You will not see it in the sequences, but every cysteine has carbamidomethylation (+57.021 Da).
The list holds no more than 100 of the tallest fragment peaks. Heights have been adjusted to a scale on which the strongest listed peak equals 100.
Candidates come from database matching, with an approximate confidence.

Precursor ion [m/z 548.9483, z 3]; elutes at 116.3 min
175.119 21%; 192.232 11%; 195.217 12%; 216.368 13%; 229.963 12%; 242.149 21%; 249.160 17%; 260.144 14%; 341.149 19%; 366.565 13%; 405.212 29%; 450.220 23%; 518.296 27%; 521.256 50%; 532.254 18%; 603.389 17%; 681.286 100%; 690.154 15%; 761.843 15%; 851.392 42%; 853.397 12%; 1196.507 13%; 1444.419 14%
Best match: YLQLLYGLCADSTK (prob. 0.90)
Mods: only the fixed ones
Monoisotopic mass: 1643.8229 Da
Mass error: +0.1 ppm
Bonds covered: 6 of 13
Measured neutral mass: 1643.823 Da
Residues the ladder does not order: Y1-Q3, L5-Y6, G7-L8, D11-K14
Peak labels:
- 242.149: int LQ
- 249.160: a2
- 341.149: y6²⁺
- 405.212: b3
- 450.220: y4
- 518.296: b4
- 521.256: y5
- 681.286: y6
- 851.392: y8

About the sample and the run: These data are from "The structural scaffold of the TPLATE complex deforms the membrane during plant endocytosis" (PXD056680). Sampled organism(s): Arabidopsis thaliana. Proteolytic enzyme: trypsin.